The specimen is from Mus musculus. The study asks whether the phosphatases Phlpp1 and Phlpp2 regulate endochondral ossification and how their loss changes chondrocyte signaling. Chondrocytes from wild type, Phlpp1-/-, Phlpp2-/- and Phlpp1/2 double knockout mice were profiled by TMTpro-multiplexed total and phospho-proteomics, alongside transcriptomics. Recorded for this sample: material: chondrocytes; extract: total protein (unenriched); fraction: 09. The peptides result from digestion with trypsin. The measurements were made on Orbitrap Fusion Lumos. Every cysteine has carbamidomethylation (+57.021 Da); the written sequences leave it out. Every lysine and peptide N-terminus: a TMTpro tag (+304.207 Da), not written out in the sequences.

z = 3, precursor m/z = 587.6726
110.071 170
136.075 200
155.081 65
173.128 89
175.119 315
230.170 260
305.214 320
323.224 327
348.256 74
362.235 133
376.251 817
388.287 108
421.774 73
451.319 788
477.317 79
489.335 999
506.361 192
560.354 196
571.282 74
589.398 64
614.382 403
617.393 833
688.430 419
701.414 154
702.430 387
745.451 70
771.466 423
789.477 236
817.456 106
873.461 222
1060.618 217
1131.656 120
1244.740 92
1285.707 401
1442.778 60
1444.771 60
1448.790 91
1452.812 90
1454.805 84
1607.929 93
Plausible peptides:
1) ALQATVGN[Deamidated]SYK - 95%
Modifications: deamidation on N8
Elemental formula: C66[13C]14H131N15[15N]4O24
Mass error: -0.3 ppm
Matched intensity: 60%
Bond coverage: 9 of 10
Organism: Mus musculus
Precursor neutral mass: 1759.996 Da
Marked peaks:
ion	m/z
y1	451.319
y2	614.382
y3	701.414
y5	873.461
b1	376.251
b2	489.335
b3	617.393
b4	688.430
b5	789.477
b5-H2O	771.466
a1	348.256
a3	589.398
Imm-Y	136.075
cleaved tag	305.214